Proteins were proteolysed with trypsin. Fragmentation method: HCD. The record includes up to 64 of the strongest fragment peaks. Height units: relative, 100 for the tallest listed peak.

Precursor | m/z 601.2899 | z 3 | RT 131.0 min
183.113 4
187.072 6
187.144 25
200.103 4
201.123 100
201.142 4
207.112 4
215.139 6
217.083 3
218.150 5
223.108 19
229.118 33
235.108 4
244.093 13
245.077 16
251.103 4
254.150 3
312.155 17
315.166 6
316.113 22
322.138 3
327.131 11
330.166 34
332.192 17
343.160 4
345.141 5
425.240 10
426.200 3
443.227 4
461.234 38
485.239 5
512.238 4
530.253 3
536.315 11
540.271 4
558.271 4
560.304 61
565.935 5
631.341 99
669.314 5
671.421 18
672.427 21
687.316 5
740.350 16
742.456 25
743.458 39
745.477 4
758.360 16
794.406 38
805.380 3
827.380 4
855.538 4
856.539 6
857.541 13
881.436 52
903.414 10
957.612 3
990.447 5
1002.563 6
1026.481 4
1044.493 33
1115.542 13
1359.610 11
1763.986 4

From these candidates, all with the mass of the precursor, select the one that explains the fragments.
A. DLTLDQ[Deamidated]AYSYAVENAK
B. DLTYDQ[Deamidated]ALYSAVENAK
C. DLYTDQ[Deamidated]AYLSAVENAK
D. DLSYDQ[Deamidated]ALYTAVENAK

A
b and y ion matches: 15 for A, 8 for B, 6 for C and 6 for D.

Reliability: 99%
Peak labels: 187.14 (int LT-28); 201.12 (a2); 207.11 (int AY-28); 215.14 (int LT); 217.08 (int DQ[Deamidated]-28); 218.15 (y2); 223.11 (int YS-28); 229.12 (b2); 235.11 (int AY); 244.09 (int EN); 245.08 (int DQ[Deamidated]); 251.10 (int YS); 312.16 (b3-18); 315.17 (y3-17); 316.11 (int DQ[Deamidated]A); 322.14 (int AYS); 330.17 (b3); 332.19 (y3); 343.16 (int VEN); 425.24 (b4-18); 443.23 (y4-18); 461.23 (y4); 540.27 (b5-18); 558.27 (b5); 560.30 (y5); 631.34 (y6); 669.31 (b6-18); 687.32 (b6); 740.35 (b7-18); 758.36 (b7); 794.41 (y7); 881.44 (y8); 903.41 (b8-18); 990.45 (b9-18); 1026.48 (y9-18); 1044.49 (y9); 1115.54 (y10); 1359.61 (y12)